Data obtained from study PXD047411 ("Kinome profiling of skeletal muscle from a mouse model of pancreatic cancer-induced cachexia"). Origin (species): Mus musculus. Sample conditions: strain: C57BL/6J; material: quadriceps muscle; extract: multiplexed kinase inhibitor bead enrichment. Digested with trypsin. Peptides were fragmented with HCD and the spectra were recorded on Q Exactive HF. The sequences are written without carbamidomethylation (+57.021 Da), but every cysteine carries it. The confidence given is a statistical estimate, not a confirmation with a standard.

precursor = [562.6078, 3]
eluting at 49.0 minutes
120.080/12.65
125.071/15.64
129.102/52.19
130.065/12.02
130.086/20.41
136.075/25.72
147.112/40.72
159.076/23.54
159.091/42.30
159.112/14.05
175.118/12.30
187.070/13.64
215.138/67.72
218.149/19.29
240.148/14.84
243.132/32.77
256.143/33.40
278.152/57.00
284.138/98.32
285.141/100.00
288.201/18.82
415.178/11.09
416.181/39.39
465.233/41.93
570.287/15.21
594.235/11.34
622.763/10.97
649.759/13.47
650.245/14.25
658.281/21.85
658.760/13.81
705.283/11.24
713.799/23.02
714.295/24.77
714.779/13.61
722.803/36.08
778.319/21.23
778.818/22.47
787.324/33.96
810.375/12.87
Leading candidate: VSWSSPTAAHLSEDAK (confidence 60%); another sequence or form (confidence 40%)
Ions assigned:
129.102: y_1-H2O
130.086: y_1-NH3
147.112: y_1
159.091: immonium W
159.112: a_2
218.149: y_2
570.287: y_11²⁺